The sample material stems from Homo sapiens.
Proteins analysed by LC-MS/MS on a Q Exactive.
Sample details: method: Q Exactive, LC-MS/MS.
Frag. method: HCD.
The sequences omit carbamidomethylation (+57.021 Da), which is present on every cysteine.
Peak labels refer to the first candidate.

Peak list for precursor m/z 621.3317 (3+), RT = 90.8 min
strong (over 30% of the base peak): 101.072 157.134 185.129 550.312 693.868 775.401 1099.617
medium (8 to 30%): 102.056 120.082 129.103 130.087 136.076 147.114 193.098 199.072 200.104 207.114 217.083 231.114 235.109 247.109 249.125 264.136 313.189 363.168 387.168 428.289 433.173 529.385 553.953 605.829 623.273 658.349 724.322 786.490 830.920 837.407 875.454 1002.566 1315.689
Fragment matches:
- imm Q, 101.072
- imm E, 102.056
- y1-H2O, 129.103
- y1-NH3, 130.087
- imm Y, 136.076
- y1, 147.114
- a2, 157.134
- b2, 185.129
- internal-SE-H2O, 199.072
- internal-AQ, 200.104
- internal-YA-CO, 207.114
- internal-SE, 217.083
- internal-YA, 235.109
- b3, 313.189
- internal-AQY, 363.168
- y4, 529.385
- y9(2+), 550.312
- y10-H2O(2+), 605.829
- y11(2+), 658.349
- y12(2+), 693.868
- y13(2+), 775.401
- y6, 786.490
- y14-NH3(2+), 830.920
- y8, 1002.566
- y9, 1099.617
- y11, 1315.689
ID: LAQYASEPSEQELLRK 0.99
Modifications: none; Molecular formula: C81H132N22O28; Calculated mass: 1860.9581 Da; Precursor error: +8.1 ppm; Matched intensity: 76%; Cleavages seen: 9 of 15; From protein: NADPH--cytochrome P450 reductase (POR, P16435); Measured neutral mass: 1860.973 Da